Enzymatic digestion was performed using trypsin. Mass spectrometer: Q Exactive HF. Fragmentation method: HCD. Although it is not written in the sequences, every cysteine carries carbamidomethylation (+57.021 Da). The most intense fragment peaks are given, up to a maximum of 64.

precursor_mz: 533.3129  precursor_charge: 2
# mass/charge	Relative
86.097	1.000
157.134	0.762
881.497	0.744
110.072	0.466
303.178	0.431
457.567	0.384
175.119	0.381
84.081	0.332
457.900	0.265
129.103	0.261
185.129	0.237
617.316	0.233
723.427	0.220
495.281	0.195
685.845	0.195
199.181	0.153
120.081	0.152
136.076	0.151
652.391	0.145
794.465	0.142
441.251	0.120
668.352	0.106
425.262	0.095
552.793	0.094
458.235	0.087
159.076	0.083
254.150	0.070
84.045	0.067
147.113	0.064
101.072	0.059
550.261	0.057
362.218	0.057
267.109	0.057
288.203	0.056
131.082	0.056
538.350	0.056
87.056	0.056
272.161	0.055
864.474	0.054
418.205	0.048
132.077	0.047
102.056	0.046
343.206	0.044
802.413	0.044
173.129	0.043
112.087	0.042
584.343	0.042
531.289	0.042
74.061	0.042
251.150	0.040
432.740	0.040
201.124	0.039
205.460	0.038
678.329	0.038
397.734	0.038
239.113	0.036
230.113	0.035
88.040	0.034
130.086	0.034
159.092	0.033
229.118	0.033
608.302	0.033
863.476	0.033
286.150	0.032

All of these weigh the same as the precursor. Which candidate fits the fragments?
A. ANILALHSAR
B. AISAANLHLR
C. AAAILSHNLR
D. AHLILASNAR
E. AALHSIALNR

B
Counting the matched b and y ions gives 1 for A, 13 for B, 2 for C, 1 for D and 1 for E.

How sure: high
Labelled peaks:
m/z 86.097: L/I immonium
m/z 87.056: N immonium
m/z 110.072: H immonium
m/z 112.087: R-NH3 immonium
m/z 131.082: int(SA-CO)
m/z 157.134: a2+
m/z 159.076: int(SA)
m/z 173.129: int(IS-CO)
m/z 175.119: y1+
m/z 185.129: b2+
m/z 201.124: int(IS)
m/z 230.113: int(SAA)
m/z 251.150: int(LH)
m/z 254.150: b3-H2O+
m/z 272.161: b3+
m/z 288.203: y2+
m/z 362.218: y6++
m/z 397.734: y7++
m/z 425.262: y3+
m/z 432.740: y8-NH3++
m/z 441.251: y8++
m/z 538.350: y4+
m/z 652.391: y5+
m/z 723.427: y6+
m/z 794.465: y7+
m/z 864.474: y8-NH3+
m/z 881.497: y8+